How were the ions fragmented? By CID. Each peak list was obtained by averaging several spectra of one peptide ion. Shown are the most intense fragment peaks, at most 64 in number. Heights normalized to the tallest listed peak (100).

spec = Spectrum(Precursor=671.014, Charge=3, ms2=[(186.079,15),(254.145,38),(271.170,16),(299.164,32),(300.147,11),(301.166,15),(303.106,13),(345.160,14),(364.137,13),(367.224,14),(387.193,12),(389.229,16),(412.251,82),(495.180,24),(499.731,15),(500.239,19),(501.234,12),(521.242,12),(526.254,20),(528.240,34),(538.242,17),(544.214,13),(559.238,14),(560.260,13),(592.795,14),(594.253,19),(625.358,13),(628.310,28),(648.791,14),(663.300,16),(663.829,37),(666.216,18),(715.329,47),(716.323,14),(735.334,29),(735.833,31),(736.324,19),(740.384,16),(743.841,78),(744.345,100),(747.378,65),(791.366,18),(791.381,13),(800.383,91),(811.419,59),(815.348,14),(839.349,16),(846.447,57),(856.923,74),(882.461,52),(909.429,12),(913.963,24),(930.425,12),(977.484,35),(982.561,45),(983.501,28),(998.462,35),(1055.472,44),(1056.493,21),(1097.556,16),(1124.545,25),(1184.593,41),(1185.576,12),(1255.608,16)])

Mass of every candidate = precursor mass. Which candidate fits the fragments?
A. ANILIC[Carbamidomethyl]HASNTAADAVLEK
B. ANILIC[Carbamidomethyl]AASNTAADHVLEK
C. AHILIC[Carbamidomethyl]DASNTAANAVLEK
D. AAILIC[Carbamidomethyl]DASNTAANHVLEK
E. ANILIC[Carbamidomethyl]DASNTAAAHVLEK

The answer is B, ANILIC[Carbamidomethyl]AASNTAADHVLEK. Counting the matched b and y ions gives 7 for A, 16 for B, 1 for C, 3 for D and 8 for E.

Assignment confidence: 99%
Peak assignments:
a3	271.170
b3	299.164
internal-C[Carbamidomethyl]AA	303.106
internal-IC[Carbamidomethyl]A	345.160
y3	389.229
b4	412.251
y11++	592.795
y5	625.358
y12++	628.310
y13++	663.829
y14-NH3++	735.334
y14-NH3++ isotope	735.833
y14-NH3++ 2nd isotope	736.324
y6	740.384
y14++	743.841
y14++ isotope	744.345
y15-H2O++	791.381
y15++	800.383
y7	811.419
y16++	856.923
y8	882.461
y9	983.501
y10	1097.556
y12	1255.608